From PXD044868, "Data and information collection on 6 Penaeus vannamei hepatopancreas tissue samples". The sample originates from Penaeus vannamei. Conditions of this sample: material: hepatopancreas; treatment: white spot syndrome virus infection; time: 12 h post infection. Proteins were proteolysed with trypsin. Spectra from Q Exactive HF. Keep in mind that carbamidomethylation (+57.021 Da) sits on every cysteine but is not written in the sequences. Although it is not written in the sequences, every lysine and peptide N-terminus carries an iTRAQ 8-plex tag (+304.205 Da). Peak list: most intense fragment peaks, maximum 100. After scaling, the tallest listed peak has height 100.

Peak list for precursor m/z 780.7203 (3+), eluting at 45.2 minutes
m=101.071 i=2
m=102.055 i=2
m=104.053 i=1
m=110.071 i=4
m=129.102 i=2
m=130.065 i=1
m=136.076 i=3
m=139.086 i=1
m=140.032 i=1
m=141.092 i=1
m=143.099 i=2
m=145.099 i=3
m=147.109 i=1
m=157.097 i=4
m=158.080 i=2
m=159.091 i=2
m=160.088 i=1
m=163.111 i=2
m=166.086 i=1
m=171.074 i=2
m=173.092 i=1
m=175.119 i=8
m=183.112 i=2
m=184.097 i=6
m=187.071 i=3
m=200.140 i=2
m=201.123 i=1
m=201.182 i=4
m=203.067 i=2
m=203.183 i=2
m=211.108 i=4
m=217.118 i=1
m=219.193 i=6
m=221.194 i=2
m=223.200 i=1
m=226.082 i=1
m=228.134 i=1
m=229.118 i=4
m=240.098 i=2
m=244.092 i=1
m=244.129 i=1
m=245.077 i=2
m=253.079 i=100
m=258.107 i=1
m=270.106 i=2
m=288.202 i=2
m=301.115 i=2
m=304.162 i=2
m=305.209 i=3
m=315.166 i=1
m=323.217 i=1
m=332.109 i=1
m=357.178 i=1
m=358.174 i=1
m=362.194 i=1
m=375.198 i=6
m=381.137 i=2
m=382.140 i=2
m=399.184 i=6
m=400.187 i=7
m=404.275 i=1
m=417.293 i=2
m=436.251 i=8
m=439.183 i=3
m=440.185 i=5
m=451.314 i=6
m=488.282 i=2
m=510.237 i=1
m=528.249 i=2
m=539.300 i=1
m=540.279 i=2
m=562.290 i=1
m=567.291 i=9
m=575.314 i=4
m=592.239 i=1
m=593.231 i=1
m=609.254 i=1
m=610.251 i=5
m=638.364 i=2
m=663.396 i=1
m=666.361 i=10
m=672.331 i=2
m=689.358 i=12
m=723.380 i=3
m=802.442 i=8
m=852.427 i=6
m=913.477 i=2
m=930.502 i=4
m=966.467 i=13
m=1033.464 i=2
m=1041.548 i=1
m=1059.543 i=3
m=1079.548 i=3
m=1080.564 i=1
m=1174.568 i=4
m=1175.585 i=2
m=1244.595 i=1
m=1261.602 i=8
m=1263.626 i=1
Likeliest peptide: MMVGENISDEQLNSIAER
Estimated probability: 99%
Modifications: only the fixed ones
Elemental formula: C89[13C]7H162N27[15N]O35S2
Theoretical neutral mass: 2339.1404 Da
Intensity explained: 34%
Bond coverage: 17 of 17
Protein match: Putative calcium-binding protein p22 (C7M84_023647, A0A423U3B2)
Residues: 135-152
Taxon: Penaeus vannamei
Precursor neutral mass: 2339.139 Da
Order taken from the database: none
What each peak is:
Q immonium: 101.071
E immonium: 102.055
M immonium: 104.053
y_1: 175.119
internal-GEN: 301.115
y_2: 304.162
internal-NIS: 315.166
internal-SDE: 332.109
internal-ENI: 357.178
y_3-NH3: 358.174
y_3: 375.198
b_1: 436.251
y_4: 488.282
a_2: 539.300
b_2: 567.291
y_5: 575.314
a_3: 638.364
b_3: 666.361
y_6-NH3: 672.331
y_6: 689.358
b_4: 723.380
y_7: 802.442
b_5: 852.427
y_8-NH3: 913.477
y_8: 930.502
b_6: 966.467
y_9: 1059.543
b_7: 1079.548
y_10: 1174.568
y_11: 1261.602